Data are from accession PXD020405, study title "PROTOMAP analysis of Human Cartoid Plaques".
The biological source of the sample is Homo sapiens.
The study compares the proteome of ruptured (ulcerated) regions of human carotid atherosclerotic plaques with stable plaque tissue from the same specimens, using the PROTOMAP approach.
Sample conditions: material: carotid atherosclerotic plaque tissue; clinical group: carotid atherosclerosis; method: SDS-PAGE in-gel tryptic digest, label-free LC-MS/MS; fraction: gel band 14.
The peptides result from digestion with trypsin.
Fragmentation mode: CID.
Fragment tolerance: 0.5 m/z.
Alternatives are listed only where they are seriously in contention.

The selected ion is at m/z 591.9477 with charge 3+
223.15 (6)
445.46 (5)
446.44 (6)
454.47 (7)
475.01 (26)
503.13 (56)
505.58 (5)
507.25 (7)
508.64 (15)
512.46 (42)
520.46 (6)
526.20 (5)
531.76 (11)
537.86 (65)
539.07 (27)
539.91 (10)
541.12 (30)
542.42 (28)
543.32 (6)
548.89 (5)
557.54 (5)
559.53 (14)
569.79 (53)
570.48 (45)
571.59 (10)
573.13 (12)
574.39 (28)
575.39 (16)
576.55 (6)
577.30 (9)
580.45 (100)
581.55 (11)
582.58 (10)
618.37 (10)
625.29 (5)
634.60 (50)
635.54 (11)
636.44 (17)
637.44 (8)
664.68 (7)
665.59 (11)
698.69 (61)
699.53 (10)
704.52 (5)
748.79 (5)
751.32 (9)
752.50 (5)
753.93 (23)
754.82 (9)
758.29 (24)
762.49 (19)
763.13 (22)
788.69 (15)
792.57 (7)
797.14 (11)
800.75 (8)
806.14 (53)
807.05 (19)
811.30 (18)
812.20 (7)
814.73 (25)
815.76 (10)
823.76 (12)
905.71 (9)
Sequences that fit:
1. YSQKEDRYEEE(+57.02)IK - leaning
2. YSQKEDRYEE(+57.02)EIK - doubtful
Source protein: Tropomyosin alpha-1 chain (TPM1, P09493); Position in protein: 214-226; Protein's organism: Homo sapiens; Precursor neutral mass: 1772.821 Da
Ion assignments (first sequence): 537.86 y12+++ | 698.69 y10++ | 569.79 y8++ | 806.14 y12++ | 634.60 y9++ | 512.46 y7++ | 814.73 b12++ | 758.29 b11++ | 762.49 y11++ | 636.44 b5 | 618.37 b5-H2O | 751.32 b6 | 637.44 b5 M+1 | 507.25 b4 | 454.47 b7++ | 223.15 a2 | 446.44 y3 | 748.79 b11-H2O++ | 704.52 y5 | 752.50 b6 M+1 | 625.29 y9-H2O++